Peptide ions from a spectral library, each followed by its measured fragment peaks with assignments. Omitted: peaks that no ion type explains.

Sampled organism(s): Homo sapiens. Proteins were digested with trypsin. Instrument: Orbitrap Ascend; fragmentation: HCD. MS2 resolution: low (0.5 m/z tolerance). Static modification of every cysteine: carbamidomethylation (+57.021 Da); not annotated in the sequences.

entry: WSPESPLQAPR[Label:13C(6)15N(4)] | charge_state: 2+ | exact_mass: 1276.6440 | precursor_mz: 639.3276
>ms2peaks
(185.0; 7) = y1+
(246.2; 7) = a2+
(274.2; 5) = b2+
(282.1; 7) = y2+
(346.2; 8) = y6++
(353.2; 15) = b3-H2O+ or y3+
(389.8; 14) = y7++
(481.3; 12) = y4+
(493.8; 19) = y9-H2O++
(502.7; 71) = y9++
(546.3; 7) = y10++
(594.4; 6) = y5+
(630.4; 10) = precursor-H2O++
(691.5; 85) = y6+
(778.5; 100) = y7+
(889.5; 9) = y8-H2O+
(907.6; 38) = y8+
(1004.6; 87) = y9+
(1091.6; 15) = y10+
Posterior probability: 0.99